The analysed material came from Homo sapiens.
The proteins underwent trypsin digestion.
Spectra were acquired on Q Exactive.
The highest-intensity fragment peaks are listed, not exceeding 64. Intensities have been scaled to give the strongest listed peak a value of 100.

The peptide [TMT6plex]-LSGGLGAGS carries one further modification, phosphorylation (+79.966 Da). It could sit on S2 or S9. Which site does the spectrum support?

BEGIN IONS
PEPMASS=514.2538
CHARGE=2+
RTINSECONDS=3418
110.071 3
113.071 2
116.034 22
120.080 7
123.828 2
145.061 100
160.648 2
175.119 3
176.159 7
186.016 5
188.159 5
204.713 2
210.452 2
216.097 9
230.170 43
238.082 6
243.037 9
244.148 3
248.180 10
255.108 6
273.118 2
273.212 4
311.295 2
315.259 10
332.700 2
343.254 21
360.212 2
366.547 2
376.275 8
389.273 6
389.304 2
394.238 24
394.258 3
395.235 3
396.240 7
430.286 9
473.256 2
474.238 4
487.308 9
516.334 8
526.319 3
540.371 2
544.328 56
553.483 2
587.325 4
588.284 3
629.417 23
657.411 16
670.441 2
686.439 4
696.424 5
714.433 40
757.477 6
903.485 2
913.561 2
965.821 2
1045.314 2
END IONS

b4 at 544.328, b5 at 657.411 and b6 at 714.433 can be explained by S9 but not by S2. The site of modification is S9; the peptide is [TMT6plex]-LSGGLGAGS[Phospho].

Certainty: 99%
Identified fragments: 186.016 -> y1, 243.037 -> y2, 343.254 -> b1, 430.286 -> b2, 487.308 -> b3, 544.328 -> b4, 657.411 -> b5, 714.433 -> b6, 145.061 -> y2-H3PO4, 216.097 -> y3-H3PO4, 273.118 -> y4-H3PO4, 526.319 -> b4-H2O, 696.424 -> b6-H2O, 315.259 -> a1, 516.334 -> a4, 629.417 -> a5, 686.439 -> a6, 230.170 -> intact tag